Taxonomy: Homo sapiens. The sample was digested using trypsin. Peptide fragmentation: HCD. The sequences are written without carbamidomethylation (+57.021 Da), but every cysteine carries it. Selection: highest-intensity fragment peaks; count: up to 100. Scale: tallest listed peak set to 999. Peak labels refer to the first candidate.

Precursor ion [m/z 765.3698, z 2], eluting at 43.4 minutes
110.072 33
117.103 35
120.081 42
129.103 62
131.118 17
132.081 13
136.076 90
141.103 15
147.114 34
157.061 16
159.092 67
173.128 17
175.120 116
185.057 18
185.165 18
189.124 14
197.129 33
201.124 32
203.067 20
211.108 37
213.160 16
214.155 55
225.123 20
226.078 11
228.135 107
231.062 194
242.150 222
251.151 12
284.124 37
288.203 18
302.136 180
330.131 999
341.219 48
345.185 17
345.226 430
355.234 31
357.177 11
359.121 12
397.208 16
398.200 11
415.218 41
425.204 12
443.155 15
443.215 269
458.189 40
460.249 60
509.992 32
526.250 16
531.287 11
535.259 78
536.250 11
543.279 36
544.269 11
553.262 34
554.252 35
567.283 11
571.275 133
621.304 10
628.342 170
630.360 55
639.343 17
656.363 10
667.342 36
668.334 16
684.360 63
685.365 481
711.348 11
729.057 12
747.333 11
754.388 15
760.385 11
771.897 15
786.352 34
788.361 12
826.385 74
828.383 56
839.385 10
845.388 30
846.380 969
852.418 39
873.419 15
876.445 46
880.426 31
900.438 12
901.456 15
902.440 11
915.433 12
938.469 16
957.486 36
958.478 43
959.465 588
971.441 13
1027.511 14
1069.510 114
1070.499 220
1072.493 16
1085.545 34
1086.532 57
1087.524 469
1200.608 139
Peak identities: 175.120 is y1 +R | 288.203 is y2 +I | 345.226 is y3 +G | 460.249 is y4 +D | 531.287 is y5 +A | 628.342 is y6 +P | 685.365 is y7 +G | 845.388 is y8 +C | 958.478 is y9 +I | 1087.524 is y10 +Q(deam) | 544.269 is y10++ | 1200.608 is y11 +I | 231.062 is b2 +DD | 330.131 is b3 +V | 443.215 is b4 +I | 668.334 is y7-NH3 | 1069.510 is y10-H2O | 535.259 is y10-H2O++ | 425.204 is b4-H2O | 554.252 is b5-H2O | 203.067 is a2 | 302.136 is a3 | 415.218 is a4 | 185.165 is int VI-CO | 213.160 is int VI | 284.124 is int PAD | 357.177 is int ADGI
First choice: DDVIQ(deam)ICGPADGIR
Estimated confidence: 99%
PTMs: deamidation on Q5
Matched intensity: 50%
Bonds covered: 12 of 13
From protein: Alpha-globin transcription factor CP2 (TFCP2, Q12800)
Species: Homo sapiens
Order not shown by the fragments: none